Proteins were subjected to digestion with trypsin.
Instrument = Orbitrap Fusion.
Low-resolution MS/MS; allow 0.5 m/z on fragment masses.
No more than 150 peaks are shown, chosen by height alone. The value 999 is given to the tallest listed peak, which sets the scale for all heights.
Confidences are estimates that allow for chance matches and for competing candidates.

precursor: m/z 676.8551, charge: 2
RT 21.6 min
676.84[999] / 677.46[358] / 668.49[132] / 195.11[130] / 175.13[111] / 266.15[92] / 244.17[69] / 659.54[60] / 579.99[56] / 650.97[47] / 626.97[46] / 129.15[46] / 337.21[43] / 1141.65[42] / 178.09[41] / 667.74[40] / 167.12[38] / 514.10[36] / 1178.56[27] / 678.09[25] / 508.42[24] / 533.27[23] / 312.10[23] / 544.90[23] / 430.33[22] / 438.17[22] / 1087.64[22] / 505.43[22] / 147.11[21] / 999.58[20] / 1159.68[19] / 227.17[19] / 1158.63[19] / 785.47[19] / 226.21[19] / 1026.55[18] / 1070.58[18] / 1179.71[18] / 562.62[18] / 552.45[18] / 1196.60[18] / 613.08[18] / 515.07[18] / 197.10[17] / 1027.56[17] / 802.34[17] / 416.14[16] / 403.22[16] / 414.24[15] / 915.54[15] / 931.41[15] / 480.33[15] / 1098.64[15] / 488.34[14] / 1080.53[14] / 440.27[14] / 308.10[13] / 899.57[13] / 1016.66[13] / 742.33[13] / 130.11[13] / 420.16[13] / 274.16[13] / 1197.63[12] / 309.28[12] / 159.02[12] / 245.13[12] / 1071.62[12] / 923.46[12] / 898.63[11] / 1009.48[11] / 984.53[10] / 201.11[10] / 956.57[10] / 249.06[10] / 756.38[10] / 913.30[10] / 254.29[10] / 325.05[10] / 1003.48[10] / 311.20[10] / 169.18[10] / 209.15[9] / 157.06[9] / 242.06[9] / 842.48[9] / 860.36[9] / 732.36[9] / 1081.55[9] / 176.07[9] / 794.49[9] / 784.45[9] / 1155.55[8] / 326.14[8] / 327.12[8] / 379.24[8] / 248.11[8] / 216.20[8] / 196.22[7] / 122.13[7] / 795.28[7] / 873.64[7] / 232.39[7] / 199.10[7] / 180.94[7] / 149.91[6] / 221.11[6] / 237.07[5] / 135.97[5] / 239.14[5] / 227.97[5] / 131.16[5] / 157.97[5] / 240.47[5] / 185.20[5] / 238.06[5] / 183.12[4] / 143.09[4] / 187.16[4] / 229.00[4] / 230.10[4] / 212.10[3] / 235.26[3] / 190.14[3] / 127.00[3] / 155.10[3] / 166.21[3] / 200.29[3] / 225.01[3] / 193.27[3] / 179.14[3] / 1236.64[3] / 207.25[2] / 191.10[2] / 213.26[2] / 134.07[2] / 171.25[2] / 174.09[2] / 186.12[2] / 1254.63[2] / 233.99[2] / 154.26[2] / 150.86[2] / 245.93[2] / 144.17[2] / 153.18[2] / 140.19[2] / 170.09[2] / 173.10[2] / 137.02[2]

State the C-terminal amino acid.
Arginine (R)

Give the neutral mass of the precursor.
Take the m/z, subtract 1.00728, multiply what remains by 2, and you get 1351.696 Da.

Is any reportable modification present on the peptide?
The answer is no.

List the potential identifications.
#1 GHAATIENEVRR [confident, 99%]

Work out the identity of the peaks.
175.13 [y1], 430.33 [y3], 802.34 [y6], 915.54 [y7], 1016.66 [y8], 1087.64 [y9], 1158.63 [y10], 579.99 [y10(2+)], 195.11 [b2], 266.15 [b3], 337.21 [b4], 438.17 [b5], 794.49 [b8], 923.46 [b9], 1178.56 [b11], 784.45 [y6-H2O], 999.58 [y8-NH3], 1070.58 [y9-NH3], 1141.65 [y10-NH3], 248.11 [b3-H2O], 420.16 [b5-H2O], 533.27 [b6-H2O], 167.12 [a2], 667.74 [p-H2O(2+)], 1071.62 [y9-NH3 M+1], 1179.71 [b11 M+1]

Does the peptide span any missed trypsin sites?
1, located after R11.

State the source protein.
Cytochrome P450 51 (MSMEG_5863, A0R4K2), residues 113 to 124.